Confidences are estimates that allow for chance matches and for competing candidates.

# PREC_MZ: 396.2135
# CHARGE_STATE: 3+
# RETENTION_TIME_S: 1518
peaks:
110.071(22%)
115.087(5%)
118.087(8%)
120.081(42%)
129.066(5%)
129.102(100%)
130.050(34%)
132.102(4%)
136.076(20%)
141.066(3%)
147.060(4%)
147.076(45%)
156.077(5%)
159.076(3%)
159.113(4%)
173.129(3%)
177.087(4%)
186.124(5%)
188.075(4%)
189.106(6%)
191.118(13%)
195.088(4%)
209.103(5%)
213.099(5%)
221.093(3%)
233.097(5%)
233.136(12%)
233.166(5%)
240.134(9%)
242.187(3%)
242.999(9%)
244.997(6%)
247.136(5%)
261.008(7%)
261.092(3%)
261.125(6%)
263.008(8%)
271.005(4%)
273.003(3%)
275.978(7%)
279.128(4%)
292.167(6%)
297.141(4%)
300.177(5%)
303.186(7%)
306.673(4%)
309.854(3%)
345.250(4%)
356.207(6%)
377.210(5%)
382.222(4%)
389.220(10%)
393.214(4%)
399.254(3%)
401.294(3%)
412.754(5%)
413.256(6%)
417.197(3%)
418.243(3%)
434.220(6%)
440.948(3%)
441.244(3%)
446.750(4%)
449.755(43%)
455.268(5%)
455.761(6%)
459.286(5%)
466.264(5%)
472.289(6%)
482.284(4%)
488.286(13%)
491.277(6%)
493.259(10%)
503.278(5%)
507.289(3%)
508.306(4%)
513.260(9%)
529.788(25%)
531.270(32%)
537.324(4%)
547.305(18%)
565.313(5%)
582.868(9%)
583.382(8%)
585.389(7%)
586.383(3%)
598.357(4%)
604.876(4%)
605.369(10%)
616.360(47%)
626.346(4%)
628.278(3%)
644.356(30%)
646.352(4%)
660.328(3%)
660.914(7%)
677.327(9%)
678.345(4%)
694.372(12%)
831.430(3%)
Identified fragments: 110.071 -> imm H; 120.081 -> imm F; 129.066 -> b2; 130.050 -> y1-NH3; 147.076 -> y1; 209.103 -> y3-NH3++; 247.136 -> b5++; 261.092 -> y2-NH3; 356.207 -> b4; 377.210 -> b7++; 417.197 -> y3-NH3; 434.220 -> y3; 446.750 -> b8-NH3++; 455.268 -> b8++; 493.259 -> b5; 529.788 -> y8++; 547.305 -> y4; 565.313 -> y9++; 694.372 -> y5; 831.430 -> y6
Possible identities:
  GAARHFLRMQ (99%)
Modifications: none | Elemental formula: C51H83N19O12S | Calculated mass: 1185.6189 Da | Bond coverage: 8 of 9 | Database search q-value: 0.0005

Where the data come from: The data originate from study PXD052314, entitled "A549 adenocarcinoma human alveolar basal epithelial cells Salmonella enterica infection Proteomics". The study covers Escherichia coli and Homo sapiens. The sample: strain: A549; material: cells. The peptides were analyzed without enzymatic digestion. The peptide ions were fragmented by HCD; the mass spectrometer was Orbitrap Exploris 480.